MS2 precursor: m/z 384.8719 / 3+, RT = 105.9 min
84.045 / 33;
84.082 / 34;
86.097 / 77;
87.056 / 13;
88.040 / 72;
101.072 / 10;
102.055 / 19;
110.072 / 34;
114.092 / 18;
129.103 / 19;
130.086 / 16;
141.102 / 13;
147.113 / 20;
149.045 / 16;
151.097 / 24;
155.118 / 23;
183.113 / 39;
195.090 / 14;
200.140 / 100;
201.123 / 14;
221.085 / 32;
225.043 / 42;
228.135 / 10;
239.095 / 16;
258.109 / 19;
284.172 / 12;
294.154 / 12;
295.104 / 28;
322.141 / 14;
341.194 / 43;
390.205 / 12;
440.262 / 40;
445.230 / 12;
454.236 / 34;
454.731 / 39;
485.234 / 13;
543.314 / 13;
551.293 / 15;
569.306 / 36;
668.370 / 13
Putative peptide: NIQEVEVGHK
ID confidence: 99%
Mods: none | Monoisotopic mass: 1151.5935 Da | Mass error: +0.3 ppm | Explained intensity: 65% | Backbone bonds with an ion: 7 of 9 | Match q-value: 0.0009 | Protein match: Phosphoglycerate kinase (pgk, A0ABD7CDI2) | Residues: 13-22 | Taxon: Helicobacter pylori | Observed mass: 1151.594 Da | Stretches of unproven order: N1-I2, Q3-E4
Peak labels:
84.05 imm(E-18)
84.08 imm(K-17)
86.10 imm(L/I)
87.06 a1
101.07 imm(Q)
102.06 imm(E)
110.07 imm(H)
129.10 y1-18
130.09 y1-17
147.11 y1
195.09 int. GH
200.14 a2
228.14 b2
258.11 int. QE
284.17 y2
294.15 int. VGH
341.19 y3
390.21 y7-18^2
440.26 y4
454.24 y8-18^2
454.73 y8-17^2
485.23 b4
551.29 y5-18
569.31 y5
668.37 y6

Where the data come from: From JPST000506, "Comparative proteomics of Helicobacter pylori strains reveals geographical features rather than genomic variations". Bacterial cell lysates digested with trypsin, with phosphopeptide analysis; LC-MS/MS on Q Exactive and TripleTOF 5600 instruments. Sample details: organism: Helicobacter pylori. The proteins underwent trypsin digestion.